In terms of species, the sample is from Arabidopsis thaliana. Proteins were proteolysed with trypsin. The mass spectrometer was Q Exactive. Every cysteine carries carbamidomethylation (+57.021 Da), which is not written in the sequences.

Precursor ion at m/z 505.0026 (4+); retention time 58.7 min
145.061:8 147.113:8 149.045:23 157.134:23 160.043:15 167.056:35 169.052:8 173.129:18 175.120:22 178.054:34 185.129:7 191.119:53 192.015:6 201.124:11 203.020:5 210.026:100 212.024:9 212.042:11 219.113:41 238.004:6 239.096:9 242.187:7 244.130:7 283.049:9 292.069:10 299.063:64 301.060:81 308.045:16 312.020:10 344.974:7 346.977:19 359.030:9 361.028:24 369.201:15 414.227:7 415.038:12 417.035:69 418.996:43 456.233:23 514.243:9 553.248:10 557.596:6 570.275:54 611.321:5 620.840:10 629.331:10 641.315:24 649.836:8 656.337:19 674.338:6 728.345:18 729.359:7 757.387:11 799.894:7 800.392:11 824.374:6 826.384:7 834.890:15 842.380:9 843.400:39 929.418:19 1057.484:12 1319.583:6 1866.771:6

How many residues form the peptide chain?
Number of residues: 19.

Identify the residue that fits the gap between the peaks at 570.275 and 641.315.
Taking the difference yields 71.040, in agreement with alanine (A), residue mass 71.037.

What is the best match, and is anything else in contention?
- FAISGQDKLQSNSANSGHR: 99%

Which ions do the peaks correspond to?
175.120 [y1], 369.201 [y3], 456.233 [y4], 570.275 [y5], 641.315 [y6], 728.345 [y7], 842.380 [y8], 929.418 [y9], 1057.484 [y10], 649.836 [y12 2+], 799.894 [y15 2+], 843.400 [y16 2+], 219.113 [b2], 553.248 [y5-NH3], 824.374 [y8-H2O], 834.890 [y16-NH3 2+], 191.119 [a2], 800.392 [y15 2+ isotope]

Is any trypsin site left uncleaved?
Missed cleavages: 1; C-terminal to K8.

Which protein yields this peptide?
At4g10100 (At4g10110, Q8GW25), residues 81 to 99 (other genes whose proteins hold it: 2).

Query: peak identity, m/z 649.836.
Identity of m/z 649.836: y12 2+ - the last 12 residues (KLQSNSANSGHR), charge 2+.